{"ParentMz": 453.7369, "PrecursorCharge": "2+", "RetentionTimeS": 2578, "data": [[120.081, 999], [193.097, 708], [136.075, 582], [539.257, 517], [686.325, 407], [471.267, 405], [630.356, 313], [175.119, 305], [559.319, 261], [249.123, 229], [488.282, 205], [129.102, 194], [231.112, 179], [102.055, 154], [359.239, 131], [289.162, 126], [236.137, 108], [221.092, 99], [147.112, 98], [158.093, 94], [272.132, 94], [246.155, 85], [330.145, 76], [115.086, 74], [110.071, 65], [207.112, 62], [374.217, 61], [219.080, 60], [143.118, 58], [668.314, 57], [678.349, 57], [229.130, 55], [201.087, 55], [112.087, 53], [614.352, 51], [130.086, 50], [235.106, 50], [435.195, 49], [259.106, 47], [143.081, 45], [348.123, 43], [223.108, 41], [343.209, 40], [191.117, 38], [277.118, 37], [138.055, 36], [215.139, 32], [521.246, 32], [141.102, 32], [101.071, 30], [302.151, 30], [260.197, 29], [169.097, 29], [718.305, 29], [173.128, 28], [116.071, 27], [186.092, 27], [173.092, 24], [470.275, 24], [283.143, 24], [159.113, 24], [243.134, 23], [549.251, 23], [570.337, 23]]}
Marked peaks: 102.06 is a1 | 112.09 is imm R-NH3 | 120.08 is imm F | 158.09 is y1-NH3 | 175.12 is y1 | 229.13 is y2-NH3 | 246.16 is y2 | 249.12 is a2 | 259.11 is b2-H2O | 277.12 is b2 | 330.15 is b3-H2O | 359.24 is y3 | 470.28 is y4-H2O | 488.28 is y4 | 559.32 is y5 | 630.36 is y6
Proposed peptide: EFAAEIAR
Posterior probability: 99%
Alternatives: none in contention
Molecular formula: C40H63N11O13 | Calculated mass: 905.4607 Da | Matched intensity: 38% | Bonds covered: 6 of 7 | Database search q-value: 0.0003 | Precursor neutral mass: 905.459 Da | Residues the ladder does not order: E1-F2

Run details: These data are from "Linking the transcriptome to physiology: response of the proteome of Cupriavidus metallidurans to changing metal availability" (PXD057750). Source species: Cupriavidus metallidurans CH34. Recorded for this sample: medium: Tris-buffered mineral salt medium with sodium gluconate. Proteins were cut into peptides with trypsin. Tandem mass spectra were obtained on Orbitrap Exploris 480 by means of HCD fragmentation.